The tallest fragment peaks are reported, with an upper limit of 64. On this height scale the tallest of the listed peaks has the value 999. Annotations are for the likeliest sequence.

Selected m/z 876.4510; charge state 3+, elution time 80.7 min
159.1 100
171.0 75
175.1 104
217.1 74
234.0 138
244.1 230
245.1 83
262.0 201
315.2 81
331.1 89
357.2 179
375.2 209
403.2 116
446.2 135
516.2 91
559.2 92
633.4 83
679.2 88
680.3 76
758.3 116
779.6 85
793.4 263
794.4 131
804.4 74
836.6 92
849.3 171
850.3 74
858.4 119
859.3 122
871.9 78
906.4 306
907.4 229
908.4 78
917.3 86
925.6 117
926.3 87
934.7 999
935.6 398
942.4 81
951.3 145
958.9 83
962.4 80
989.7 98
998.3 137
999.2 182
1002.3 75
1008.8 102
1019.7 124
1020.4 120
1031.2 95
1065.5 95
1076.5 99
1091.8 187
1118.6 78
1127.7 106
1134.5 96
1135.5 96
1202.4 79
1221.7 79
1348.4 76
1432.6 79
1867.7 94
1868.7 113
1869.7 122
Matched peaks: 175.1 -> y1, 403.2 -> y3, 516.2 -> y4, 679.2 -> y5, 793.4 -> y6, 906.4 -> y7, 1019.7 -> y8, 1134.5 -> y9, 1221.7 -> y10, 1432.6 -> y13, 934.7 -> y17^2, 998.3 -> y18^2, 1091.8 -> y19^2, 262.0 -> b2, 375.2 -> b3, 446.2 -> b4, 925.6 -> y17-H2O^2, 989.7 -> y18-H2O^2, 244.1 -> b2-H2O, 357.2 -> b3-H2O, 234.0 -> a2, 159.1 -> immonium W, 794.4 -> y6+i
Best candidate: C[Carbamidomethyl]TLAWKPPLQD[Dehydrated]GGSDIINYIVER
Match confidence: leaning
Runners-up: none in contention

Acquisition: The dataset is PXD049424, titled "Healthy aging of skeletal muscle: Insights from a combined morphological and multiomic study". Origin (species): Homo sapiens. Conditions of this sample: material: skeletal muscle biopsy; clinical group: healthy (no neuromuscular disorder); extract: whole tissue protein lysate, tryptic digest. The peptides come from proteins digested with trypsin. Acquisition: HCD on Orbitrap Fusion Lumos. Low-resolution MS/MS; allow 0.5 m/z on fragment masses.